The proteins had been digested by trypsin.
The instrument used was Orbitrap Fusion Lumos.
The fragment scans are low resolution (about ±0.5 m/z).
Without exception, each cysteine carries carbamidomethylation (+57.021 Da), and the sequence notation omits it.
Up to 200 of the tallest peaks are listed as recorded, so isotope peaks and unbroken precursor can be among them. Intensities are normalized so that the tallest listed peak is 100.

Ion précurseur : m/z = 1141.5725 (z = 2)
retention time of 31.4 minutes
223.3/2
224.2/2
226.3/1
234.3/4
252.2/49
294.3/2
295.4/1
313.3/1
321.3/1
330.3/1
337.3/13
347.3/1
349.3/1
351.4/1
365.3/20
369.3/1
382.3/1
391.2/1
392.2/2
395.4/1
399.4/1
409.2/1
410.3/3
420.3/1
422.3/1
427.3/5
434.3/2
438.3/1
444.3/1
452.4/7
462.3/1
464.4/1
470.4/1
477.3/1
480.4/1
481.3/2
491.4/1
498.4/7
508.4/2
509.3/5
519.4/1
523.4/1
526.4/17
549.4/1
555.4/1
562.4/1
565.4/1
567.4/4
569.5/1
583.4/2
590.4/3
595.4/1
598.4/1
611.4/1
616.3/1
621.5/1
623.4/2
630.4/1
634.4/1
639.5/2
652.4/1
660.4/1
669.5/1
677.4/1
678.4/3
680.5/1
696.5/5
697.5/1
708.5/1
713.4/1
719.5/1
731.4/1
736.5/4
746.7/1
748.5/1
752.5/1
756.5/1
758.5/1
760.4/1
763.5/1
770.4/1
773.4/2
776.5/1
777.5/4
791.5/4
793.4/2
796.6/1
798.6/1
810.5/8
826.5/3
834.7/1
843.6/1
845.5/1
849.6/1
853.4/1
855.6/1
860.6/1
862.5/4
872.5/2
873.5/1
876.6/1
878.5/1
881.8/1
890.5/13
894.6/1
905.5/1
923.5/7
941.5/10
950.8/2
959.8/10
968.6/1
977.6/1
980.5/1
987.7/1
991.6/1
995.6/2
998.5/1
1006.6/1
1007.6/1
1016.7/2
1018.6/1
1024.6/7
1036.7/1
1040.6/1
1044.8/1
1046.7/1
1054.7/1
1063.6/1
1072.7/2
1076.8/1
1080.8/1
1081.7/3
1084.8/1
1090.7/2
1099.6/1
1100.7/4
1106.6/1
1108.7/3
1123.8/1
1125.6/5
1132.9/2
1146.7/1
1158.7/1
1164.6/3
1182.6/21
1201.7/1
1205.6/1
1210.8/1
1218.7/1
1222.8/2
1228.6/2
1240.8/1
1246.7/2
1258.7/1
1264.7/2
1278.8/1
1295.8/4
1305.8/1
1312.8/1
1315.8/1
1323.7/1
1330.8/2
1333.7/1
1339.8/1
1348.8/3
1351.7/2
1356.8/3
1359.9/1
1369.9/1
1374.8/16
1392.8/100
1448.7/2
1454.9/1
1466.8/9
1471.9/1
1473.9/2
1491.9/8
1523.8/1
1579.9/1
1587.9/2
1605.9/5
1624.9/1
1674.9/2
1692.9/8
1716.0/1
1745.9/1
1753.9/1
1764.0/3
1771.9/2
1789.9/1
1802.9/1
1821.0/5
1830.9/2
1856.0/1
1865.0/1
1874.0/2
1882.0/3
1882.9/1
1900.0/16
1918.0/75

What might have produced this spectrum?
1. GGHIPGASNVPIGTTLNEDGTFK, near certain, 99%

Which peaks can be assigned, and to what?
a3 224.2, b3-H2O 234.3, b3 252.2, a4 337.3, b4 365.3, y4 452.4, y5 567.4, b7 590.4, y12-H2O^2 639.5, y6-H2O 678.4, y6 696.5, y6 isotope 697.5, b9 791.5, y7 810.5, a10 862.5, b10-H2O 872.5, b10 890.5, y8 923.5, y19^2 959.8, y9 1024.6, b12 1100.7, y10-NH3 1108.7, y10 1125.6, precursor-H2O^2 1132.9, y11-H2O 1164.6, y11 1182.6, y12 1295.8, y13-H2O 1374.8, y13 1392.8, y14 1491.9, y15 1605.9, y16 1692.9, y17 1764.0, y18 1821.0, y19-H2O 1900.0, y19 1918.0

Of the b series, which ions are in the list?
b3, b4, b7, b9, b10 and b12.

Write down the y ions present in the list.
y4, y5, y6, y7, y8, y9, y10, y11, y12, y13, y14, y15, y16, y17, y18 and y19.

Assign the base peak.
It is y13 at m/z 1392.8: the last 13 residues (PIGTTLNEDGTFK), charge 1+.

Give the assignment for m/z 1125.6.
The identity of the m/z 1125.6 peak is y10: the last 10 residues (TTLNEDGTFK), charge 1+.